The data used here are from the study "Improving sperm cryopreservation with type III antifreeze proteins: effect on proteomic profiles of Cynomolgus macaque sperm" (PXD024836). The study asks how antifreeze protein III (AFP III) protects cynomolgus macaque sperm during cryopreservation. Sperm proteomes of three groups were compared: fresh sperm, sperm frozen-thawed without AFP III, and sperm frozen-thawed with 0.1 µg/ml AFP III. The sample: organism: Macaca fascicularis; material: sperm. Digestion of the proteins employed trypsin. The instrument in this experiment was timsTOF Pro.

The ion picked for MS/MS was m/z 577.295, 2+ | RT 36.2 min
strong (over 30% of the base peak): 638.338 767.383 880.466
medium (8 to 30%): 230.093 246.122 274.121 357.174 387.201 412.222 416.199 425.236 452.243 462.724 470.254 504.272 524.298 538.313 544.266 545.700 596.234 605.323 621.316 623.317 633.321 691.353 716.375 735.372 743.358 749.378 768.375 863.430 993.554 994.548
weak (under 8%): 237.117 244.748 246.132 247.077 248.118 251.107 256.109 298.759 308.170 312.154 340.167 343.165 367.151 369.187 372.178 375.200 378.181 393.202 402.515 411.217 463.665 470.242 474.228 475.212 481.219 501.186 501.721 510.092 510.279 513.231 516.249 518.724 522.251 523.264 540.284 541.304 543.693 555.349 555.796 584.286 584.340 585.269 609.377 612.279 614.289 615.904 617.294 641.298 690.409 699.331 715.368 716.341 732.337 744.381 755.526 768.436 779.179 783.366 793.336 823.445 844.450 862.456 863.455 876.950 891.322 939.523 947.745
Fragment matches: 411.217 y3+ +YTK, 524.298 y4+ +L, 638.338 y5+ +N, 767.383 y6+ +E, 880.466 y7+ +L, 993.554 y8+ +L, 274.121 b2+ +C(cam)L, 387.201 b3+ +L, 516.249 b4+ +E, 743.358 b6+ +NL, 393.202 y3-H2O+, 621.316 y5-NH3+, 749.378 y6-H2O+, 375.200 y6-H2O++, 862.456 y7-H2O+, 863.455 y7-NH3+, 256.109 b2-H2O+, 369.187 b3-H2O+, 612.279 b5-H2O+, 246.122 a2+, 715.368 a6+, 357.174 internal-LEN, 470.254 internal-LLEN
Best hit: C(cam)LLENLYTK (near certain)
Modifications: carbamidomethylation on C1
Molecular formula: C51H84N12O16S
Monoisotopic mass: 1152.5849 Da
Bond coverage: 6 of 8
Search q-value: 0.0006
Precursor neutral mass: 1152.575 Da
Order taken from the database: Y7-K9